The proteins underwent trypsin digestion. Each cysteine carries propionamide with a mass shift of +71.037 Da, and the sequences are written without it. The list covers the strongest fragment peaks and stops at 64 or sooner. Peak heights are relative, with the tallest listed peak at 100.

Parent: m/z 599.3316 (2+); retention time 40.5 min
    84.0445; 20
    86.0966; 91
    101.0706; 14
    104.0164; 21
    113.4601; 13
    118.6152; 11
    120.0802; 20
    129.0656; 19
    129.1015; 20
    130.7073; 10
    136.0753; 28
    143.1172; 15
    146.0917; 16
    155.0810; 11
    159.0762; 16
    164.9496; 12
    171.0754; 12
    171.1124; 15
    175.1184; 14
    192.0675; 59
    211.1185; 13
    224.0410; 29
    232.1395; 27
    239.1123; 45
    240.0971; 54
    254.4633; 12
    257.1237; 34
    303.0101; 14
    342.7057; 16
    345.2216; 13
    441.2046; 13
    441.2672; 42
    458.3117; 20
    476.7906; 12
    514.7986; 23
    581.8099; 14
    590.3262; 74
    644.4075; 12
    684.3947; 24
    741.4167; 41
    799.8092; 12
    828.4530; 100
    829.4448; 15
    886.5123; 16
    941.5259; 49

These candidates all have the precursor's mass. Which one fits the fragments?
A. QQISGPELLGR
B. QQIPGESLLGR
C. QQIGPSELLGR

Best fit: A

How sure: confident
Annotated peaks: 175.12 y1, 232.14 y2, 345.22 y3, 458.31 y4, 684.39 y6, 342.71 y6^2, 741.42 y7, 828.45 y8, 941.53 y9, 257.12 b2, 239.11 b2-H2O, 240.10 b2-NH3, 101.07 a1, 590.33 precursor-H2O^2, 143.12 int LG-CO, 155.08 int GP, 171.11 int LG, 84.04 immonium E-H2O, 86.10 immonium L/I